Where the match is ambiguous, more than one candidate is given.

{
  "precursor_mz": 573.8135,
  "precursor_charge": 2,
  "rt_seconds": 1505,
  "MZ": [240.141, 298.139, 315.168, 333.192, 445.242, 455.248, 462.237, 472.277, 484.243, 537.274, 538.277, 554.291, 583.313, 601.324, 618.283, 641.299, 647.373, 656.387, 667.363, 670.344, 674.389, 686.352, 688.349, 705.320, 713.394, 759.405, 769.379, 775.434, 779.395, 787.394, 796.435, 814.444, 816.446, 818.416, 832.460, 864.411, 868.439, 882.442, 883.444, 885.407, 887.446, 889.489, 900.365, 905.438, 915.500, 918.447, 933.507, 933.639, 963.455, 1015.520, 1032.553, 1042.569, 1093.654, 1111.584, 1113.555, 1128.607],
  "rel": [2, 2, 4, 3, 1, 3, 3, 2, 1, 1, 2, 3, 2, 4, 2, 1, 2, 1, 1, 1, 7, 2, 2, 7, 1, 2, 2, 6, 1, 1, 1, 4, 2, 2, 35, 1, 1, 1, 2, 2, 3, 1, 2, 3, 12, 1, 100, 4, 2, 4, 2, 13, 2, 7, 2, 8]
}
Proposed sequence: NVTGTVIEWK (secure, 99%)
Modified residues: none | Formula: C52H83N13O16 | Calculated monoisotopic mass: 1145.6081 Da | Explained intensity: 62% | Cleavages seen: 6 of 9 | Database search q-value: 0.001 | Observed mass: 1145.612 Da
Labelled peaks:
298.139 → b(3)-17
315.168 → b(3)
333.192 → y(2)
462.237 → y(3)
554.291 → b(6)-18
656.387 → y(5)-18
674.389 → y(5)
775.434 → y(6)
814.444 → b(8)
832.460 → y(7)
915.500 → y(8)-18
933.507 → y(8)

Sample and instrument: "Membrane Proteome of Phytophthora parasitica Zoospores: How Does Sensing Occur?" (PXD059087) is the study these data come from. The sample is from Phytophthora nicotianae. Conditions of this sample: material: zoospore flagella membrane fraction; time: zoospore stage; medium: V8 liquid medium, then 2% water agar for 7 days, zoospores released in water; extract: membrane-enriched (Mem-PER), SDS-PAGE gel band in-gel tryptic digest. Proteolysis: trypsin. Acquired on timsTOF Pro.